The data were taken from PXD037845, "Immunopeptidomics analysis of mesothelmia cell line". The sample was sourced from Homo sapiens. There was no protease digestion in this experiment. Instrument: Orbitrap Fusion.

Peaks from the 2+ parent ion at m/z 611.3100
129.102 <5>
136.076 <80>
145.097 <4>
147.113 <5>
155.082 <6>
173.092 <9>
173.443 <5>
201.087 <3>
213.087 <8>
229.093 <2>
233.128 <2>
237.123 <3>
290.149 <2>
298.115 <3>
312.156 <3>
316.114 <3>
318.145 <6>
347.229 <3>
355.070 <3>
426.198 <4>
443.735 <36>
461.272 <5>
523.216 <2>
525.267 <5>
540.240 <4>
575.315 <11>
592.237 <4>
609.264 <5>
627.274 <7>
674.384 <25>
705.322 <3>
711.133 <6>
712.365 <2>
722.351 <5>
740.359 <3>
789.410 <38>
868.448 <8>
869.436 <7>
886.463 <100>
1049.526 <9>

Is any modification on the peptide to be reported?
Modifications to report: none.

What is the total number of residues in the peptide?
11 amino acid residues.

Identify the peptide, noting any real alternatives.
ATYPDVNNSIK
ID confidence: very high

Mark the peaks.
886.46: y8
136.08: imm(Y)
789.41: y7
443.74: y8^2+
674.38: y6
575.32: y5
173.09: b2
1049.53: y9
213.09: int. PD
868.45: y8-18
869.44: y8-17
627.27: int. PDVNNS
318.15: b3-18
155.08: b2-18
461.27: y4
147.11: y1
129.10: y1-18
525.27: y9^2+
145.10: a2
426.20: int. PDVN
540.24: int. PDVNN
347.23: y3
312.16: int. PDV
229.09: int. NN

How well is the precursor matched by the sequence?
Taking 611.3091 as the calculated m/z, the error equals +1.4 ppm.